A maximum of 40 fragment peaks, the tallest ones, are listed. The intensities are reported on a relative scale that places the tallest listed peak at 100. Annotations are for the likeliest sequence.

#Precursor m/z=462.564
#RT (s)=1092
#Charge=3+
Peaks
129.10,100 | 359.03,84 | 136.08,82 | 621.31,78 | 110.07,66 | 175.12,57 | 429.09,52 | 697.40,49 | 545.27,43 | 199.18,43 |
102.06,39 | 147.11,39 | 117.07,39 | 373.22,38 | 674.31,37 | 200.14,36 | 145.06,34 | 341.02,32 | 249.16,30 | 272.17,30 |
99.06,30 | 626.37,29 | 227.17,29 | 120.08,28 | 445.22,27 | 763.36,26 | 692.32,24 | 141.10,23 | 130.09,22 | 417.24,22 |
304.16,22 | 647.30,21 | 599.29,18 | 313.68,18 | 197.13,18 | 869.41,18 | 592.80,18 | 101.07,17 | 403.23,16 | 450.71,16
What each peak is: 175.12 = y1 +R | 272.17 = y2 +P | 373.22 = y3 +T | 545.27 = y5 +GD | 674.31 = y6 +E | 592.80 = y11 2+ | 621.31 = y12 2+ +G | 145.06 = b2 +GS | 599.29 = b7 | 117.07 = a2 | 102.06 = immonium E
Possible identities:
#1 GSGSRPGIEGDTPR [99%]
Modifications: none
Formula: C55H92N20O22
Share of listed intensity explained: 30%
Bond coverage: 8 of 13
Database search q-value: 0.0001
Precursor neutral mass: 1384.670 Da

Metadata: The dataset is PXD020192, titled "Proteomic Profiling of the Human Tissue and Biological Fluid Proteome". Sample organism: Homo sapiens. The sample: material: medulla oblongata; clinical group: normal. Protease used: trypsin. Instrument: Q Exactive HF, HCD.